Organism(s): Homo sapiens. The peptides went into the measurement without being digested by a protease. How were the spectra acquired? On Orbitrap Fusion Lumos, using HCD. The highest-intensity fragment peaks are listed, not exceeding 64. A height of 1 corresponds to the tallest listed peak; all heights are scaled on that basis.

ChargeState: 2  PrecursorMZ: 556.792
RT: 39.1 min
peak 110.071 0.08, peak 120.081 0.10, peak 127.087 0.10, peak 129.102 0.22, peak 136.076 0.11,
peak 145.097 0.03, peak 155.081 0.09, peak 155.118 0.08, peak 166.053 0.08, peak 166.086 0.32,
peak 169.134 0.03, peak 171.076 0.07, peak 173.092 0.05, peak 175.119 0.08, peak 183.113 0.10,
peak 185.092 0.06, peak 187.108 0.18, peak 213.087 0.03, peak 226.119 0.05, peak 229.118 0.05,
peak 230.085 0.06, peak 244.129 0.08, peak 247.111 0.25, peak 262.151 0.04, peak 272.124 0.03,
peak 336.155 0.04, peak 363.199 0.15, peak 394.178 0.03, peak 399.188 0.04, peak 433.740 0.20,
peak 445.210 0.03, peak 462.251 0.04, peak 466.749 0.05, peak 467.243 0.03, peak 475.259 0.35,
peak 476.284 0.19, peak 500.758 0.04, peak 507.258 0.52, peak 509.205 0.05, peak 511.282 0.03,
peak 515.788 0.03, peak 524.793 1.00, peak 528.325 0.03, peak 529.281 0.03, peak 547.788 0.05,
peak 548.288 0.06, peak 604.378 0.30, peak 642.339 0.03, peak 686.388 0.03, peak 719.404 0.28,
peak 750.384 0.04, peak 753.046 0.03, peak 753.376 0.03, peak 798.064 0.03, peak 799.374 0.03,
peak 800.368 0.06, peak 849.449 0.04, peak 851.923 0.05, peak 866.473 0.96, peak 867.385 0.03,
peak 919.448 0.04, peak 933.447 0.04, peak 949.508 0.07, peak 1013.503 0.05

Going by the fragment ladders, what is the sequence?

The uncharged mass of the precursor at m/z 556.792 (2+) is 1111.569 Da.

Reading from the C-terminal end, the y series starts at water plus a proton (19.018):
y1 175.119: +156.101 = R
y2 262.151: +87.032 = S
y3 363.199: +101.048 = T
y4 476.284: +113.085 = L/I
y5 604.378: +128.094 = K
y6 719.404: +115.026 = D
y7 866.473: +147.069 = F
y8 1013.503: +147.030 = M(+15.99)
Subtract the last y ion from the whole peptide (MH+): 99.07 = V

The b series is read from the N-terminus and starts from a proton (1.007):
b2 247.111: +246.104 = perhaps M(+15.99) + V (order unknown)
b3 394.178: +147.067 = F
b4 509.205: +115.027 = D
b6 750.384: +241.179 = perhaps K + L/I (order unknown)
Gap from the last b ion to MH+ - H2O: 344.18 = residues left unassigned

Calculated mass 1111.570 Da; matched peptide VM(ox)FDKITSR. Note that the steps do not separate L from I.

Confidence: 0.99
Peak annotations: 175.12 y1 +R, 262.15 y2 +S, 363.20 y3 +T, 476.28 y4 +I, 604.38 y5 +K, 719.40 y6 +D, 866.47 y7 +F, 433.74 y7++, 1013.50 y8 +M(ox), 507.26 y8++, 247.11 b2 +VM(ox), 394.18 b3 +F, 509.21 b4 +D, 750.38 b6 +KI, 849.45 y7-NH3, 949.51 y8-CH4SO, 475.26 y8-CH4SO++, 183.11 b2-CH4SO, 445.21 b4-CH4SO, 686.39 b6-CH4SO, 524.79 p-CH4SO++, 547.79 p-H2O++, 244.13 int DK, 120.08 immonium F, 548.29 p-H2O++ M+1